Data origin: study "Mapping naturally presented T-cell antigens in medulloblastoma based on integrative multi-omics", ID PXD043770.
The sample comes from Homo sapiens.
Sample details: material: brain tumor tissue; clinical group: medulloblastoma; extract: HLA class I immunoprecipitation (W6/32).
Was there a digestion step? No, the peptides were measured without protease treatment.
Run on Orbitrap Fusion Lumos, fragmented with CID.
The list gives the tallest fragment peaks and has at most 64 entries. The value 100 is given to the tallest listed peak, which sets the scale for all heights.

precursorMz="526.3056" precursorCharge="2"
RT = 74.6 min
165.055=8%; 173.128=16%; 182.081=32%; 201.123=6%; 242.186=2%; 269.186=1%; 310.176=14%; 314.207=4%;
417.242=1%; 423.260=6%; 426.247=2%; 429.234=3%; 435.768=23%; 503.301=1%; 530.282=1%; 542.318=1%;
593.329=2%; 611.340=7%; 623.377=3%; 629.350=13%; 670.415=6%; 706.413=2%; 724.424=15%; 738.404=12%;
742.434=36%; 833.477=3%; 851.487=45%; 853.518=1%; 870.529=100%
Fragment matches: y1+ +Y (182.081); y2+ +K (310.176); y3+ +I (423.260); y5+ +TV (623.377); y6+ +D (738.404); y7+ +L (851.487); y7++ (426.247); b2+ +SI (201.123); b3+ +L (314.207); b4+ +D (429.234); b5+ +T (530.282); b6+ +V (629.350); b7+ +I (742.434); b8+ +K (870.529); b8++ (435.768); y7-H2O+ (833.477); y7-H2O++ (417.242); b6-H2O+ (611.340); b7-H2O+ (724.424); a2+ (173.128); IK internal (242.186)
Ranked matches: {"SILDTVIKY": "50%", "SILDTVLKY": "50%"}
Mass alone cannot separate the I and L versions.